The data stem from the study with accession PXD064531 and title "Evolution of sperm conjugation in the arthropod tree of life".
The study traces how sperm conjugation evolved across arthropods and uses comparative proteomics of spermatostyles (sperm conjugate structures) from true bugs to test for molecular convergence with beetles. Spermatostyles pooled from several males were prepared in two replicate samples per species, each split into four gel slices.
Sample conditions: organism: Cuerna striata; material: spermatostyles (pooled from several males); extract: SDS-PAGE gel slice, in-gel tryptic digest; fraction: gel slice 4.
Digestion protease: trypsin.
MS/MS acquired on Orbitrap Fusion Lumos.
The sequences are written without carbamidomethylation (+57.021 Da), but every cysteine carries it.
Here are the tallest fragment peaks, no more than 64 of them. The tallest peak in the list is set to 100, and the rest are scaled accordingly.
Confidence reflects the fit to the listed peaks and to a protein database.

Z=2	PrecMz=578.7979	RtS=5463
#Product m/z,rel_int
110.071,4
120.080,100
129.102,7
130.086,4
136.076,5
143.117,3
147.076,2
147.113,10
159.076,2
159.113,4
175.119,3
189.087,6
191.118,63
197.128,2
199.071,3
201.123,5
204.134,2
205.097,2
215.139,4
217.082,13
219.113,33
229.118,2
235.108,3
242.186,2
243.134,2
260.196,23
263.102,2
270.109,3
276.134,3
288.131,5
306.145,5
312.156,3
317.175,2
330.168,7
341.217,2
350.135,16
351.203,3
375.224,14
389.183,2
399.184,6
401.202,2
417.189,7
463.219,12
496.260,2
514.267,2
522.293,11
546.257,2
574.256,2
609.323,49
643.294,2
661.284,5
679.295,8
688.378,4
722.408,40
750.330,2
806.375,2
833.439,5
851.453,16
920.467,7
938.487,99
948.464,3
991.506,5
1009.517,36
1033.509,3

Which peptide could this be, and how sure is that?
FASEISFDLK
Match confidence: very high

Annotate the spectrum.
120.080 imm F | 129.102 y1-H2O | 130.086 y1-NH3 | 147.113 y1 | 159.076 AS internal | 189.087 SE-CO internal | 191.118 a2 | 199.071 SE-H2O internal | 201.123 IS internal | 215.139 EI-CO internal | 217.082 SE internal | 219.113 b2 | 229.118 DL internal | 235.108 SF internal | 242.186 y2-H2O | 243.134 EI internal | 260.196 y2 | 263.102 FD internal | 288.131 b3-H2O | 306.145 b3 | 312.156 SEI-H2O internal | 330.168 SEI internal | 350.135 SFD internal | 375.224 y3 | 401.202 ASEI internal | 463.219 ISFD internal | 496.260 y9-H2O++ | 522.293 y4 | 609.323 y5 | 722.408 y6 | 833.439 y7-H2O | 851.453 y7 | 920.467 y8-H2O | 938.487 y8 | 991.506 y9-H2O | 1009.517 y9

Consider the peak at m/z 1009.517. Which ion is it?
Assignment for m/z 1009.517: y9, i.e. the last 9 residues (ASEISFDLK), charge 1+.

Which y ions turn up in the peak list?
y1, y2, y3, y4, y5, y6, y7, y8 and y9.

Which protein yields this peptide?
Uncharacterized protein (g.27274, A0A1B6FCZ9, Cuerna arida), residues 64 to 73.